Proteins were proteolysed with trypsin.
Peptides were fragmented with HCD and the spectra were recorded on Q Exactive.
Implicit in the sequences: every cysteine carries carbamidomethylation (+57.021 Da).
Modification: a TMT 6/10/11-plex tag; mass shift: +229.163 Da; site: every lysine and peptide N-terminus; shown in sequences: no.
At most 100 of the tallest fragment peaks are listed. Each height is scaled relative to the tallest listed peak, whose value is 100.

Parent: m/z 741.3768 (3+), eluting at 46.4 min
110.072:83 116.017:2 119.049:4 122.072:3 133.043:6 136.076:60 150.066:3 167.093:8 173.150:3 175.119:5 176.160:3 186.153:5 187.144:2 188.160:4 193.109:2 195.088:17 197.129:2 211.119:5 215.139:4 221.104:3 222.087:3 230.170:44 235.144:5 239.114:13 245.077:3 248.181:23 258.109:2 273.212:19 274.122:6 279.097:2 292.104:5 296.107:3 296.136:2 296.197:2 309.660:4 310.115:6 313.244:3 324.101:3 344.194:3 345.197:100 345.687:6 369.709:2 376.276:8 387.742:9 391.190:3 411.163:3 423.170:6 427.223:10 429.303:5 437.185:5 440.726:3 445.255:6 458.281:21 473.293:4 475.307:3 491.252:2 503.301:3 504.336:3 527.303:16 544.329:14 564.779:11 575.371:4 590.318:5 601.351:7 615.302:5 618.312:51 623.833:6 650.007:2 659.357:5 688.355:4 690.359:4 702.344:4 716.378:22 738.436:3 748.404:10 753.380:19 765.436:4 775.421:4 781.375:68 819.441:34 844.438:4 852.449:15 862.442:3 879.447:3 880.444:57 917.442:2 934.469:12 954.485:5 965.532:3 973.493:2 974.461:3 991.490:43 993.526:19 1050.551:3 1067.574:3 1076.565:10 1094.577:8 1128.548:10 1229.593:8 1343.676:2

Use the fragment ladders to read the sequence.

The 3+ precursor ion, m/z 741.3768, has neutral mass 2221.109 Da.

Reading from the C-terminal end, the y series starts at water plus a proton (19.018):
y? 748.404: +729.386 = an unread stretch
y? 819.441: +71.037 = A
y? 934.469: +115.028 = D
y? 991.490: +57.021 = G
y? 1128.548: +137.058 = H
y? 1229.593: +101.045 = T
MH+ - last y ion: 992.52 = an unread stretch

b ions, from the N-terminus, starting at a proton (1.007):
b1 345.197: +344.190 = a mass that would fit D, after taking off the terminal +229.16
b2 458.281: +113.084 = L/I
b3 618.312: +160.031 = C(+57.02)
b4 781.375: +163.063 = Y
b5 880.444: +99.069 = V
b6 993.526: +113.082 = L/I
b7 1094.577: +101.051 = T

Putting the steps together: [gap 344.190]LCYVLTHGDA[gap 729.386]. This is not a full sequence. Each L may be isoleucine.

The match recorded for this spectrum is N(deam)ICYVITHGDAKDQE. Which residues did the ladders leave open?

Gap 344.190 -> (tmt)-N(deam) (344.190)
Gap 729.386 -> K(tmt)DQE (729.386)
The peptide's calculated mass is 2221.109 Da.

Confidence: confident, 99%
Interpreted peaks: y4+ 748.40, y5+ +A 819.44, y6+ +D 934.47, y7+ +G 991.49, y8+ +H 1128.55, y8++ 564.78, y9+ +T 1229.59, y9++ 615.30, b1+ +N(deam) 345.20, b2+ +I 458.28, b3+ +C 618.31, b4+ +Y 781.38, b5+ +V 880.44, b6+ +I 993.53, b7+ +T 1094.58, b10++ +HGD 702.34, y2-H2O+ 258.11, y6-NH3+ 917.44, y7-NH3+ 974.46, b7-H2O+ 1076.57, a3+ 590.32, a4+ 753.38, a5+ 852.45, a6+ 965.53, internal-HG-CO 167.09, internal-IT-CO 187.14, internal-HG 195.09, internal-IT-H2O 197.13, internal-TH-CO 211.12, internal-IT 215.14, internal-TH-H2O 221.10, internal-TH 239.11, internal-IC 274.12, internal-CY-CO 296.11, internal-THG 296.14, internal-HGD 310.12, internal-CY 324.10, internal-THGD 411.16, internal-CYV 423.17, internal-AK 429.30, internal-ICY 437.19, internal-KD 473.29, internal-DAK 544.33, internal-KDQ 601.35, internal-DAKD 659.36, imm H 110.07, imm C(cam) 133.04, imm Y 136.08, tag ion 230.17